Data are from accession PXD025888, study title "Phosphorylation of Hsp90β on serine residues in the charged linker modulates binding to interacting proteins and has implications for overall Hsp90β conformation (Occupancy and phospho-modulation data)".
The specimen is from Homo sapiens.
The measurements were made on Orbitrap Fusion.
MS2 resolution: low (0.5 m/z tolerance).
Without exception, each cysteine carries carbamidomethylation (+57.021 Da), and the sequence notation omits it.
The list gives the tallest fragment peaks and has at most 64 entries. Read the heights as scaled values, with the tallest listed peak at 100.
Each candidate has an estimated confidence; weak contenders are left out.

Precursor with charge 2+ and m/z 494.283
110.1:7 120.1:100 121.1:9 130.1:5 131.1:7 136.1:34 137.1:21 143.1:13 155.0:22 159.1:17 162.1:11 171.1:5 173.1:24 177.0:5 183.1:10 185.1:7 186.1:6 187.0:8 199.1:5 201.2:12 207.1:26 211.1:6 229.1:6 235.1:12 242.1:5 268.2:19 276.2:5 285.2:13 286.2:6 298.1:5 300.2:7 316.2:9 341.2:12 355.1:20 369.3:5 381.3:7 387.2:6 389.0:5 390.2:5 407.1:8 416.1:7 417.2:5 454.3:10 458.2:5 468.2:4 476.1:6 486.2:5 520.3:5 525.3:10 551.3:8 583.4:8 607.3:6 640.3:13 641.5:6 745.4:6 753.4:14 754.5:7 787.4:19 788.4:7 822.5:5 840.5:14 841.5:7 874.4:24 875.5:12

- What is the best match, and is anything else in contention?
  FSLDAVSLK(+8) 99%

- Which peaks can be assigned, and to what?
  155.0 -> y1 | 207.1 -> a2 | 235.1 -> b2 | 268.2 -> y2 | 355.1 -> y3 | 454.3 -> y4 | 525.3 -> y5 | 640.3 -> y6 | 641.5 -> y6 M+1 | 753.4 -> y7 | 754.5 -> y7 M+1 | 822.5 -> y8-H2O | 840.5 -> y8 | 841.5 -> y8 M+1

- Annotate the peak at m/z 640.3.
  It is y6 at m/z 640.3: the last 6 residues (DAVSLK), charge 1+.

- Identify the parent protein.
  Cytoplasmic dynein 1 light intermediate chain 1 (DYNC1LI1, Q9Y6G9), residues 134 to 142.

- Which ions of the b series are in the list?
  b2.